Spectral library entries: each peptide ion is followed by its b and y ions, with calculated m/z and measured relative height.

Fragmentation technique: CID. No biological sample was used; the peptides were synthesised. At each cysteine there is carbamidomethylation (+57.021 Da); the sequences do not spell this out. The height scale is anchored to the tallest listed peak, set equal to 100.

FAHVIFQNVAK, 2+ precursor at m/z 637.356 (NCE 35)
ion 218.150: 3 y2
ion 356.172: 24 b3
ion 410.240: 1 y7^2
ion 431.261: 4 y4
ion 455.240: 21 b4
ion 459.774: 1 y8^2
ion 479.251: 1 b8^2
ion 528.785: 100 b9^2
ion 559.320: 10 y5
ion 564.303: 10 b10^2
ion 568.324: 18 b5
ion 706.388: 31 y6
ion 715.393: 7 b6
ion 819.472: 64 y7
ion 843.451: 4 b7
ion 918.541: 33 y8
ion 957.494: 2 b8
ion 1055.600: 2 y9
ion 1056.562: 6 b9
ion 1126.637: 2 y10
ion 1127.600: 6 b10

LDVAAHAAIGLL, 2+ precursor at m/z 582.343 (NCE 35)
ion 229.118: 4 b2
ion 245.186: 9 y2
ion 302.207: 14 y3
ion 328.187: 2 b3
ion 375.201: 1 b8^2
ion 383.235: 3 y8^2
ion 399.224: 4 b4
ion 415.292: 17 y4
ion 418.753: 1 y9^2
ion 431.743: 5 b9^2
ion 460.253: 46 b10^2
ion 468.287: 7 y10^2
ion 470.261: 5 b5
ion 486.329: 5 y5
ion 516.795: 100 b11^2
ion 525.801: 20 y11^2
ion 557.366: 15 y6
ion 607.320: 3 b6
ion 678.357: 4 b7
ion 694.425: 11 y7
ion 749.394: 25 b8
ion 765.462: 6 y8
ion 836.499: 6 y9
ion 862.478: 63 b9
ion 919.500: 53 b10
ion 935.567: 5 y10
ion 1032.584: 22 b11
ion 1050.594: 2 y11

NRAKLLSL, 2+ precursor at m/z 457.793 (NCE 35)
ion 132.102: 3 y1
ion 219.134: 65 y2
ion 271.151: 11 b2
ion 292.187: 9 b5^2
ion 322.721: 2 y6^2
ion 332.218: 10 y3
ion 342.188: 10 b3
ion 348.729: 58 b6^2
ion 392.245: 47 b7^2
ion 445.302: 3 y4
ion 470.283: 35 b4
ion 573.397: 3 y5
ion 583.367: 45 b5
ion 644.434: 7 y6
ion 696.452: 100 b6
ion 783.484: 7 b7

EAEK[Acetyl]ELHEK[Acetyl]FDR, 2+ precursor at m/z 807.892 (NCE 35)
ion 290.146: 4 y2
ion 330.130: 1 b3
ion 371.685: 2 b6^2
ion 437.214: 18 y3
ion 493.756: 2 y7^2
ion 500.235: 4 b4
ion 558.278: 2 y8^2
ion 607.320: 43 y4
ion 629.278: 8 b5
ion 643.330: 56 y9^2
ion 707.852: 25 y10^2
ion 736.362: 61 y5
ion 742.362: 7 b6
ion 743.370: 24 y11^2
ion 873.421: 100 y6
ion 879.421: 26 b7
ion 986.505: 60 y7
ion 1008.463: 20 b8
ion 1115.548: 45 y8
ion 1178.569: 16 b9
ion 1285.654: 8 y9
ion 1325.637: 7 b10
ion 1414.696: 1 y10
ion 1440.664: 23 b11

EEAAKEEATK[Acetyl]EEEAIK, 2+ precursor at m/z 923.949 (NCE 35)
ion 330.130: 6 b3
ion 331.234: 6 y3
ion 401.167: 13 b4
ion 429.696: 1 b8^2
ion 460.277: 12 y4
ion 529.262: 8 b5
ion 530.780: 4 y9^2
ion 565.272: 1 b10^2
ion 589.319: 13 y5
ion 595.301: 1 y10^2
ion 629.794: 5 b11^2
ion 658.304: 19 b6
ion 659.822: 1 y11^2
ion 694.315: 5 b12^2
ion 718.362: 35 y6
ion 723.870: 33 y12^2
ion 758.836: 4 b13^2
ion 759.388: 31 y13^2
ion 787.347: 18 b7
ion 794.355: 12 b14^2
ion 794.907: 64 y14^2
ion 850.897: 14 b15^2
ion 858.384: 21 b8
ion 859.428: 36 y15^2
ion 888.467: 31 y7
ion 959.432: 9 b9
ion 989.515: 50 y8
ion 1060.552: 56 y9
ion 1129.537: 16 b10
ion 1189.595: 72 y10
ion 1258.580: 19 b11
ion 1318.637: 100 y11
ion 1387.622: 13 b12
ion 1446.732: 22 y12
ion 1516.665: 11 b13
ion 1517.769: 7 y13
ion 1587.702: 9 b14
ion 1588.807: 7 y14
ion 1700.786: 13 b15

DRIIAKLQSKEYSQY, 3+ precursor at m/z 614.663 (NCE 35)
ion 182.081: 5 y1
ion 272.135: 4 b2
ion 310.140: 4 y2
ion 349.221: 1 b6^2
ion 385.219: 3 b3
ion 397.172: 26 y3
ion 405.763: 18 b7^2
ion 452.706: 4 y7^2
ion 469.793: 10 b8^2
ion 498.303: 16 b4
ion 513.309: 4 b9^2
ion 560.235: 32 y4
ion 569.341: 34 b5
ion 573.277: 6 y9^2
ion 637.325: 3 y10^2
ion 641.878: 19 b11^2
ion 672.843: 3 y11^2
ion 689.278: 4 y5
ion 697.436: 75 b6
ion 723.409: 55 b12^2
ion 729.385: 1 y12^2
ion 766.925: 65 b13^2
ion 785.927: 8 y13^2
ion 810.520: 8 b7
ion 817.373: 8 y6
ion 830.954: 100 b14^2
ion 904.405: 19 y7
ion 938.578: 4 b8
ion 1032.463: 6 y8
ion 1145.547: 3 y9

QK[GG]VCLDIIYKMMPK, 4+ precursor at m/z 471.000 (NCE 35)
ion 186.106: 1 b2^2
ion 235.640: 10 b3^2
ion 244.166: 7 y2
ion 253.627: 2 y4^2
ion 304.168: 3 y7^3
ion 315.655: 6 b4^2
ion 317.674: 3 y5^2
ion 341.863: 6 y8^3
ion 371.204: 5 b2
ion 372.197: 6 b5^2
ion 375.206: 3 y3
ion 380.205: 5 y9^3
ion 399.206: 9 y6^2
ion 417.900: 10 y10^3
ion 429.711: 7 b6^2
ion 455.748: 33 y7^2
ion 459.252: 8 b10^3
ion 486.253: 3 b7^2
ion 502.932: 4 b11^3
ion 504.266: 11 y12^3
ion 506.247: 5 y4
ion 512.290: 27 y8^2
ion 542.795: 4 b8^2
ion 546.612: 6 b12^3
ion 569.804: 100 y9^2
ion 578.963: 3 b13^3
ion 584.979: 11 y13^3
ion 624.326: 3 b9^2
ion 626.346: 55 y10^2
ion 630.303: 2 b4
ion 634.341: 3 y5
ion 688.374: 2 b10^2
ion 706.361: 31 y11^2
ion 753.894: 1 b11^2
ion 755.895: 7 y12^2
ion 797.405: 3 y6
ion 858.414: 1 b6

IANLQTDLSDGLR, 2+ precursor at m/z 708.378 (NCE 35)
ion 288.203: 2 y2
ion 299.171: 23 b3
ion 345.224: 18 y3
ion 412.255: 21 b4
ion 460.251: 17 y4
ion 502.754: 3 y9^2
ion 540.314: 20 b5
ion 547.283: 37 y5
ion 559.296: 2 y10^2
ion 616.318: 23 y11^2
ion 641.362: 7 b6
ion 651.836: 8 y12^2
ion 660.367: 20 y6
ion 756.389: 9 b7
ion 775.394: 38 y7
ion 869.473: 10 b8
ion 876.442: 100 y8
ion 956.505: 4 b9
ion 1004.501: 77 y9
ion 1071.532: 9 b10
ion 1117.585: 19 y10
ion 1128.553: 1 b11
ion 1231.628: 9 y11
ion 1241.637: 4 b12

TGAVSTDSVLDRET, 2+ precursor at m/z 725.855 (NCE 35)
ion 230.114: 4 b3
ion 249.108: 2 y2
ion 329.182: 13 b4
ion 405.209: 14 y3
ion 416.214: 5 b5
ion 467.727: 1 y8^2
ion 517.262: 4 b6
ion 518.251: 2 y9^2
ion 520.236: 32 y4
ion 561.767: 4 y10^2
ion 601.804: 15 b12^2
ion 611.302: 6 y11^2
ion 632.289: 17 b7
ion 633.320: 57 y5
ion 646.820: 4 y12^2
ion 666.326: 100 b13^2
ion 675.331: 9 y13^2
ion 732.389: 9 y6
ion 818.389: 11 b9
ion 819.421: 32 y7
ion 931.473: 9 b10
ion 934.448: 24 y8
ion 1035.495: 24 y9
ion 1046.500: 9 b11
ion 1122.527: 76 y10
ion 1202.601: 12 b12
ion 1221.596: 3 y11
ion 1331.644: 1 b13

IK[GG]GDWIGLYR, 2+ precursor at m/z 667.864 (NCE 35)
ion 338.182: 10 y2
ion 356.229: 10 b2
ion 357.682: 1 b5^2
ion 413.251: 2 b3
ion 414.224: 1 b6^2
ion 451.266: 3 y3
ion 508.288: 30 y4
ion 528.278: 7 b4
ion 611.322: 53 y9^2
ion 621.372: 13 y5
ion 714.357: 7 b5
ion 807.451: 21 y6
ion 827.441: 12 b6
ion 884.462: 3 b7
ion 922.478: 7 y7
ion 979.500: 100 y8
ion 997.547: 6 b8
ion 1160.610: 3 b9
ion 1221.637: 1 y9

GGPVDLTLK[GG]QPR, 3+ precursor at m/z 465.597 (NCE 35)
ion 272.172: 36 y2
ion 311.171: 18 b4
ion 321.688: 55 y4^2
ion 378.230: 36 y5^2
ion 400.230: 36 y3
ion 426.198: 9 b5
ion 428.754: 55 y6^2
ion 485.296: 36 y7^2
ion 498.280: 18 b9^2
ion 539.282: 9 b6
ion 542.809: 64 y8^2
ion 562.309: 18 b10^2
ion 592.343: 45 y9^2
ion 640.330: 100 b7
ion 642.368: 18 y4
ion 753.414: 9 b8